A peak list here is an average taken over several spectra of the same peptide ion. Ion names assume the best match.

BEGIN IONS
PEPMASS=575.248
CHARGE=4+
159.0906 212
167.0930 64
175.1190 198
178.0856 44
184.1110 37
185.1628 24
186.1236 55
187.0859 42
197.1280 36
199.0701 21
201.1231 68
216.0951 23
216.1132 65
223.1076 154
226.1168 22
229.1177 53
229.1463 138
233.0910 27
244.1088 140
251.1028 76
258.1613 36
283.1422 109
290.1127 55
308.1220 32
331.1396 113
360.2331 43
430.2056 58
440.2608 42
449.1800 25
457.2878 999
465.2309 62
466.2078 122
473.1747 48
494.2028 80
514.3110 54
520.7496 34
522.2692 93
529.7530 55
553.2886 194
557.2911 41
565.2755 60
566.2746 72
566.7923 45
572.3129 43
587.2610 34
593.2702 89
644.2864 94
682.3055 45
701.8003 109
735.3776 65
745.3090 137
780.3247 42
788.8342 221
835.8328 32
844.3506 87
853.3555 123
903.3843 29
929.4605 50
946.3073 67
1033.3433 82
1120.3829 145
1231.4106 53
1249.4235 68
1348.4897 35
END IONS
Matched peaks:
ion	m/z
imm W	159.0906
y1	175.1190
int. GK	186.1236
int. VE-CO	201.1231
int. GW-CO	216.1132
a2	223.1076
int. VE	229.1177
y4^2	229.1463
b2-H2O	233.0910
int. GW	244.1088
b2	251.1028
b3-H2O	290.1127
b3	308.1220
int. SGW	331.1396
y3	360.2331
int. SGWV	430.2056
y4-NH3	440.2608
y4	457.2878
y7^2	465.2309
a4	466.2078
int. H(cam)YD	473.1747
b4	494.2028
y8-H2O^2	520.7496
y8^2	529.7530
a5	565.2755
y5	572.3129
y9^2	587.2610
b5	593.2702
y10^2	644.2864
y11^2	701.8003
y6	735.3776
y12^2	745.3090
y13-NH3^2	780.3247
y13^2	788.8342
y14-H2O^2	844.3506
y14^2	853.3555
y7	929.4605
Candidate: YSGWVESSDNDEH(cam)YDPGKR (almost certain)
Modified residues: carbamidomethylation on H13; Elemental formula: C98H136N28O37; Calculated mass: 2296.9621 Da; Protein's organism: Escherichia coli

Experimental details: The origin of the sample is Escherichia coli. Fragmentation was done with HCD.